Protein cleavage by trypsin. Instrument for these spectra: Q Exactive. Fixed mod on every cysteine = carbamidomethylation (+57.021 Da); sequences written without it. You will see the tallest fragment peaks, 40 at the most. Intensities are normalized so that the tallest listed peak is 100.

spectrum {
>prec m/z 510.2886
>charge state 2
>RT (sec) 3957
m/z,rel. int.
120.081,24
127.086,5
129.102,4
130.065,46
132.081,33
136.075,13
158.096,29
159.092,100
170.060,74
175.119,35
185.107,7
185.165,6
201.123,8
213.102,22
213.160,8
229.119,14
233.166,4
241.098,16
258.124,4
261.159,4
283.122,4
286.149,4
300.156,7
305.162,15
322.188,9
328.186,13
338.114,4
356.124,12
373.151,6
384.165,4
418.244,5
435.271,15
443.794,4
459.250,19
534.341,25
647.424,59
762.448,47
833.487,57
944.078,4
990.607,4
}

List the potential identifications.
1. WADLVIFR: 99%

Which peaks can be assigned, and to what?
y_1 = 175.119; y_2 = 322.188; y_3 = 435.271; y_4 = 534.341; y_5 = 647.424; y_6 = 762.448; y_7 = 833.487; b_2 = 258.124; b_3 = 373.151; y_2-17 = 305.162; y_3-17 = 418.244; int LV-28 = 185.165; int DL-28 = 201.123; int LV = 213.160; int DL = 229.119; int IF-28 = 233.166; int IF = 261.159; int ADL = 300.156; int DLV = 328.186; immonium F = 120.081; immonium W = 159.092

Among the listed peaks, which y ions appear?
y1, y2, y3, y4, y5, y6 and y7.

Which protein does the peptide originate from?
Tetratricopeptide repeat protein (FUT82_03470, A0A0B7GV29, Treponema phagedenis), residues 373 to 380.

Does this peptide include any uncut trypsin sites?
Missed cleavages: none.